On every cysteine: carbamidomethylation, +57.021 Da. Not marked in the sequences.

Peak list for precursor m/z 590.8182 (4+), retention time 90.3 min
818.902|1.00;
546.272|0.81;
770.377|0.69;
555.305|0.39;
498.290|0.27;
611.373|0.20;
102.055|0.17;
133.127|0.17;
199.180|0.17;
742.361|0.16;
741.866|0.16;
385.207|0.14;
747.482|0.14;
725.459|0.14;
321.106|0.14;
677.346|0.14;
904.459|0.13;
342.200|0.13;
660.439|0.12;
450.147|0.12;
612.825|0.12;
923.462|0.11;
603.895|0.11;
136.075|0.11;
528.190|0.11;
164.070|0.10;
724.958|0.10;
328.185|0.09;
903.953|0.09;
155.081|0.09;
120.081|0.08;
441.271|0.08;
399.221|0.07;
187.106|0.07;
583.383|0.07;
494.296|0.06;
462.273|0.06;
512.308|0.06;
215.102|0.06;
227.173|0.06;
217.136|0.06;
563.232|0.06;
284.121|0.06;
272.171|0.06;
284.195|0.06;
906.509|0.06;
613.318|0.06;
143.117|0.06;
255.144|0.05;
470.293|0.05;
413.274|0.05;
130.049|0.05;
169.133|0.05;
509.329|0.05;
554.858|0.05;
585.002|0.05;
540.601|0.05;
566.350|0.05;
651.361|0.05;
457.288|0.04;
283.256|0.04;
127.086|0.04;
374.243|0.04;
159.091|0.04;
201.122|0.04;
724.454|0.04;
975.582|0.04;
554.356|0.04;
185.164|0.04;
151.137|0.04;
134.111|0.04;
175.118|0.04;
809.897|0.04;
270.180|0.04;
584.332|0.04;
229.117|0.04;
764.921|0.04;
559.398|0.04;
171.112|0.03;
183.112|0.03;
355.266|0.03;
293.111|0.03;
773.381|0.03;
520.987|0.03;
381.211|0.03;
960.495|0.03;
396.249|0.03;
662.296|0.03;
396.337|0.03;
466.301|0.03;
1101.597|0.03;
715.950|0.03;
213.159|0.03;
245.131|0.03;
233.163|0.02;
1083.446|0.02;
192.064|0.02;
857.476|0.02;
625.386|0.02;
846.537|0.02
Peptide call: ILDVIGLPGEEDWPRDVALPR, 99%
Elemental formula: C107H170N28O32; Calculated mass: 2359.2536 Da; Precursor error: -4.2 ppm; Intensity explained: 60%; From protein: Cyclin-dependent kinase 6 (CDK6, Q00534); Organism: Homo sapiens
Marked peaks: 175.118 = y1; 272.171 = y2; 462.273 = y8²⁺; 612.825 = y10²⁺; 677.346 = y11²⁺; 741.866 = y12²⁺; 770.377 = y13²⁺; 818.902 = y14²⁺; 546.272 = y14³⁺; 903.953 = y16²⁺; 960.495 = y17²⁺; 227.173 = b2; 342.200 = b3; 441.271 = b4; 554.356 = b5; 611.373 = b6; 724.454 = b7; 255.144 = y2-NH3; 906.509 = y8-NH3; 809.897 = y14-H2O²⁺; 199.180 = a2; 413.274 = a4; 127.086 = internal PG-CO; 143.117 = internal IG-CO; 155.081 = internal PG; 171.112 = internal IG; 185.164 = internal VI-CO; 187.106 = internal DV-CO; 201.122 = internal LD-CO; 213.159 = internal VI; 215.102 = internal DV; 229.117 = internal LD; 270.180 = internal VIG; 284.121 = internal PGE; 284.195 = internal IGL; 328.185 = internal LDV; 385.207 = internal DVIG; 399.221 = internal DVAL; 528.190 = internal PGEED; 102.055 = Imm-E; 159.091 = Imm-W; 742.361 = y12²⁺+i; 904.459 = y16²⁺+i

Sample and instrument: The sample under study is from Homo sapiens. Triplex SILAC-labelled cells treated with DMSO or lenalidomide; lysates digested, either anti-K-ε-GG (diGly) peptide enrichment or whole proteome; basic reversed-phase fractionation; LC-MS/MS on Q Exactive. Experimental condition: extract: whole proteome; method: triplex SILAC (light/medium/heavy), basic reversed-phase fractionation, Q Exactive; silac mix: light lenalidomide 1 uM, medium lenalidomide 10 uM, heavy DMSO; fraction: 19. Protein digestion was performed with trypsin. Precursors were fragmented using HCD.